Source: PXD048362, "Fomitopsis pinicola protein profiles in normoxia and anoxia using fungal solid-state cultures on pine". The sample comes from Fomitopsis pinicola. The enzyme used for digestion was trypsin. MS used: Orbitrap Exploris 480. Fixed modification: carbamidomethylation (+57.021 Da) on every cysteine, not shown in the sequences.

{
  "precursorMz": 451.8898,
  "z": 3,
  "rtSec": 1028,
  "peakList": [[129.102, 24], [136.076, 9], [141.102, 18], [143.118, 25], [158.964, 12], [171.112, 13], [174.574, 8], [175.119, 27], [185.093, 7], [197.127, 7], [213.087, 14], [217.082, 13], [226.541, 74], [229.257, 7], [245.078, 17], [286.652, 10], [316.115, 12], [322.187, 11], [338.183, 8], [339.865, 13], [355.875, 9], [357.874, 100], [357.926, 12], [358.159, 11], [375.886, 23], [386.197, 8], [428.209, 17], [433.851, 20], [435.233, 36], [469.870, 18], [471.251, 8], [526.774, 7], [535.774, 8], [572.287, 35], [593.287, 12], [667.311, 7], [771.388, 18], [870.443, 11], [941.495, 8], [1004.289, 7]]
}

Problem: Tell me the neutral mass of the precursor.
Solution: Computed: 1352.648 Da. Method: (m/z − 1.00728) × 3.

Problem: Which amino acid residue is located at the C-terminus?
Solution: Arginine, symbol R.

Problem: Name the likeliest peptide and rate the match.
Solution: APDEAVAQHPYR
Confidence in the match: high, 99%

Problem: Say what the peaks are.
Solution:
435.233  y3+
572.287  y4+
175.119  y1+
771.388  y6+
141.102  a2+
428.209  y11+++
593.287  y10++
316.115  internal-DEA
870.443  y7+
286.652  y4++
136.076  Y immonium
941.495  y8+
535.774  y9++
471.251  y8++
338.183  y2+
386.197  y6++
526.774  y9-H2O++